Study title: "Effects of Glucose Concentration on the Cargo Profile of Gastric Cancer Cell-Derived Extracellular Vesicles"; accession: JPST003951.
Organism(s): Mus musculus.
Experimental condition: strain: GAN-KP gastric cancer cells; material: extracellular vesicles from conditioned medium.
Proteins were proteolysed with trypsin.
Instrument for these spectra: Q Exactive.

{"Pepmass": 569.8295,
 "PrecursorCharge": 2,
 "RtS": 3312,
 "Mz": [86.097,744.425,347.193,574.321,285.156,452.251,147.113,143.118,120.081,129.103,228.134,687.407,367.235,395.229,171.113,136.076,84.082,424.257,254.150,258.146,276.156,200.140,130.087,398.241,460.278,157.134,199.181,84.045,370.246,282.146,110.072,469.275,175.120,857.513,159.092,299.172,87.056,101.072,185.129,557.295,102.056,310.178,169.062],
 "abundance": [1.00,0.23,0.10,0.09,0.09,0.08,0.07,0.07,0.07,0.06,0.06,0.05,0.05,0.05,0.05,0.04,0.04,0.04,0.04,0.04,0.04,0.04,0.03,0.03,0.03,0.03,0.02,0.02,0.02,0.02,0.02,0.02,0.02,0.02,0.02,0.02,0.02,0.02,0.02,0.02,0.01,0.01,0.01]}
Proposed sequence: [-17.0265]-QGLLGINIAEK
Probability: 0.99
PTMs: cyclisation to pyroglutamate on the N-terminus; Theoretical neutral mass: 1137.6394 Da; Precursor error: +4.5 ppm; Explained intensity: 91%; Bond coverage: 9 of 10; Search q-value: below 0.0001; From protein: Long-chain specific acyl-CoA dehydrogenase, mitochondrial (Acadl, P51174); Organism: Mus musculus
Annotation:
147.113	y1
276.156	y2
347.193	y3
460.278	y4
574.321	y5
687.407	y6
744.425	y7
857.513	y8
169.062	b2
282.146	b3
395.229	b4
452.251	b5
129.103	y1-H2O
130.087	y1-NH3
258.146	y2-H2O
557.295	y5-NH3
84.045	a1
254.150	a3
367.235	a4
424.257	a5
143.118	int. GL-CO
157.134	int. IA-CO
171.113	int. GL
185.129	int. IA
200.140	int. IN-CO
228.134	int. IN
285.156	int. GIN
299.172	int. NIA
398.241	int. LGIN
84.082	Imm-K-NH3
86.097	Imm-L/I
87.056	Imm-N
101.072	Imm-Q
102.056	Imm-E